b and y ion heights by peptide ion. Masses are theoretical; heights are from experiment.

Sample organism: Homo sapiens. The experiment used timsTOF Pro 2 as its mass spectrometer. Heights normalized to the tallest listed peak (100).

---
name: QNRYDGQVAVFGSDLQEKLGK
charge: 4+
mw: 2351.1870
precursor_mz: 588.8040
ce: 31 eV
mz_array: [1221.647,1074.579,1032.486,1018.495,1017.557,977.499,961.449,930.525,895.968,862.380,815.499,745.914,734.322,702.414,696.380,677.300,660.862,611.327,574.356,562.273,537.793,516.747,509.282,481.228,445.313,431.694,408.253,367.664,317.218]
intensity_array: [19,55,40,25,14,11,19,26,32,86,10,20,38,35,21,12,26,100,10,28,56,33,35,44,58,60,37,29,34]
assignment: ["y11","y10","b9","b18^2","y9","y18^2","b8","y8","y17^2","b7","y7","y14^2","b6","y6","y13^2","b5","y12^2","y11^2","y5","b4","y10^2","b9^2","y9^2","b8^2","y4","b7^2","y7^2","b6^2","y3"]

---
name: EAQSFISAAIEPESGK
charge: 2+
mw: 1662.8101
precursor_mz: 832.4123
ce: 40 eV
mz_array: [1463.738,1335.679,1248.647,1147.563,1101.579,1018.520,988.495,905.436,901.463,834.399,830.425,763.362,759.388,676.330,646.304,563.246,517.262,420.209,416.178,329.146,291.166]
intensity_array: [11,10,30,22,27,9,73,29,28,29,47,8,11,27,45,37,100,24,25,34,12]
assignment: ["y14","y13","y12","b11","y11","b10","y10","b9","y9","b8","y8","b7","y7","b6","y6","b5","y5","y4","b4","b3","y3"]

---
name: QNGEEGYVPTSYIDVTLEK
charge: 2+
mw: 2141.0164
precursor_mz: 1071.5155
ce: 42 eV
mz_array: [1652.744,1265.662,877.369,778.300,704.383,558.215]
intensity_array: [59,53,91,53,100,52]
assignment: ["b15","y11","b8","b7","y6","b5"]

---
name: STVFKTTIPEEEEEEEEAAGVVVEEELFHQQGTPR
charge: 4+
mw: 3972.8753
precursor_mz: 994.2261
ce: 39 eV
mz_array: [1435.652,1362.679,1306.609,1242.088,1177.567,1153.531,1113.045,1104.594,1103.997,1075.487,1048.524,1039.968,1004.449,984.003,970.485,948.484,939.928,912.966,884.455,878.498,875.407,834.921,810.886,765.414,746.364,735.852,681.843,671.331,664.366,558.299]
intensity_array: [27,34,27,32,13,12,20,28,26,27,35,21,30,28,5,79,24,100,21,62,25,30,50,36,26,12,34,28,19,21]
assignment: ["y25^2","b12","y23^2","y22^2","y21^2","b21^2","y20^2","b10","b20^2","b19^2","y19^2","b18^2","b17^2","y18^2","y8","y17^2","b16^2","y16^2","y15^2","b8","b15^2","y14^2","b14^2","b7","b13^2","y12^2","b12^2","y11^2","b6","y5"]

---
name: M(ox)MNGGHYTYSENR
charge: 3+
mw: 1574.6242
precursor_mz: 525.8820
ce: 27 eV
mz_array: [932.411,769.348,714.802,668.300,649.281,644.242,592.260,535.239,507.169,505.237]
intensity_array: [37,73,56,60,32,42,100,52,78,33]
assignment: ["y7","y6","y12^2","y5","y11^2","b11^2","y10^2","y8^2","b5","y4"]

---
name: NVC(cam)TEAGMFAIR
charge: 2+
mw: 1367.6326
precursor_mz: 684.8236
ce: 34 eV
mz_array: [1155.529,995.498,894.450,863.339,765.408,732.298,694.370,637.349,506.309,214.119]
intensity_array: [47,51,42,68,58,66,88,100,96,88]
assignment: ["y10","y9","y8","b8","y7","b7","y6","y5","y4","b2"]

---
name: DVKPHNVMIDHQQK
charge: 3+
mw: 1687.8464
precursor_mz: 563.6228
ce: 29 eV
mz_array: [1149.572,1112.552,1034.545,998.509,921.461,899.440,790.421,771.878,768.400,737.883,707.848,691.352,673.835,655.316,643.819,625.309,577.309,575.290,556.779,540.289,461.234,450.224,440.250,403.230,395.714,384.704,346.180,343.198,289.158,275.171]
intensity_array: [12,44,17,43,20,73,31,26,57,62,54,18,100,72,32,39,24,34,22,45,42,39,22,15,41,54,73,31,14,8]
assignment: ["b10","y9","b9","y8","b8","y7","b7","b13^2","y6","y12^2","b12^2","b6","y11^2","y5","b11^2","y10^2","b5","b10^2","y9^2","y4","b8^2","y7^2","b4","y3","b7^2","y6^2","b6^2","b3","b5^2","y2"]

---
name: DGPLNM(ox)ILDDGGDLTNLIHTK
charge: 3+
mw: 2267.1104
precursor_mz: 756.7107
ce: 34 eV
mz_array: [1329.563,1283.659,1168.632,1157.514,1111.611,1048.538,1010.986,1000.012,943.470,886.448,870.439,826.478,812.931,757.355,756.389,725.430,699.847,644.271,642.333,611.388,584.820,556.309,527.798,498.303,497.235,413.743,385.219,383.193,363.219,270.108,248.160]
intensity_array: [37,40,46,61,18,22,62,9,76,54,25,40,38,40,76,49,72,64,56,27,51,11,54,41,44,100,71,51,76,35,78]
assignment: ["b13","y12","y11","b11","y10","y19^2","b19^2","y18^2","y17^2","y16^2","b8","y7","y15^2","b7","y14^2","y6","y13^2","b6","y12^2","y5","y11^2","y10^2","y9^2","y4","b5","y7^2","y3","b4","y6^2","b3","y2"]

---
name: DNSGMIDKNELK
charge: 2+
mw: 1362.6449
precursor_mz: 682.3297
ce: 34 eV
mz_array: [1217.547,1134.582,1104.463,1047.550,990.529,975.420,861.377,859.488,746.404,733.282,631.377,618.255,505.171,503.282,389.239,374.131,260.197,230.077]
intensity_array: [21,25,48,100,64,27,30,70,10,29,82,28,58,48,62,30,62,33]
assignment: ["b11","y10","b10","y9","y8","b9","b8","y7","y6","b7","y5","b6","b5","y4","y3","b4","y2","b2"]

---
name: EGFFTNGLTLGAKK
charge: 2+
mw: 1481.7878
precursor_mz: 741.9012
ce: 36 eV
mz_array: [1336.690,1208.595,1149.663,1002.594,967.452,901.547,866.404,787.504,753.320,730.482,696.299,617.398,582.256,516.350,481.208,403.266,346.245,334.140]
intensity_array: [10,32,52,71,26,66,18,100,17,33,22,56,22,43,29,36,31,59]
assignment: ["b13","b12","y11","y10","b9","y9","b8","y8","b7","y7","b6","y6","b5","y5","b4","y4","y3","b3"]

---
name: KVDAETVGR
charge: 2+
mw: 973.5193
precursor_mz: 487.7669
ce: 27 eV
mz_array: [846.432,800.415,747.363,743.393,632.336,561.299,543.277,432.257,343.198,331.209]
intensity_array: [76,18,100,24,31,14,19,32,36,14]
assignment: ["y8","b8","y7","b7","y6","y5","b5","y4","b3","y3"]

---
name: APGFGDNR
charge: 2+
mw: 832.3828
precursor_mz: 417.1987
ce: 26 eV
mz_array: [762.353,665.300,659.278,608.279,545.235,461.210,404.189,373.187,289.162,226.119]
intensity_array: [10,100,1,21,1,27,3,1,15,1]
assignment: ["y7","y6","b7","y5","b6","y4","y3","b4","y2","b3"]

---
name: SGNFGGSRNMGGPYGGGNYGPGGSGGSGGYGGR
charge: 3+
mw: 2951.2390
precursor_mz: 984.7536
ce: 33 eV
mz_array: [1553.655,1439.612,1382.591,1274.044,1150.480,1122.492,1122.474,1093.459,1065.471,1065.453,1008.432,992.921,944.395,915.893,915.884,911.397,854.375,785.835,777.331,767.343,763.348,757.324,720.310,643.281,566.268,561.750,533.239,533.230,452.225,289.162]
intensity_array: [45,37,41,25,36,38,25,48,45,36,37,92,41,8,56,65,19,54,42,25,22,41,47,62,47,100,71,23,21,53]
assignment: ["b17","b15","b14","y29^2","b26^2","y14","b12","b24^2","y13","b11","b10","b21^2","b20^2","y21^2","b19^2","y11","y10","y19^2","b17^2","y9","b8","y18^2","b15^2","y15^2","y6","y14^2","y13^2","b11^2","y4","y3"]

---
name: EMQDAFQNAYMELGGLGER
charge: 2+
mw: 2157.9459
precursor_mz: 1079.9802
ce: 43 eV
mz_array: [1584.748,1571.651,1309.620,1198.483,1195.578,1124.541,1035.420,964.383,961.477,850.340,830.437,722.281,701.394,588.310,575.213,531.289,504.176,361.183]
intensity_array: [54,23,73,26,23,57,18,46,42,25,41,49,68,53,63,37,58,100]
assignment: ["y14","b13","y12","b10","y11","y10","b9","b8","y9","b7","y8","b6","y7","y6","b5","y5","b4","y3"]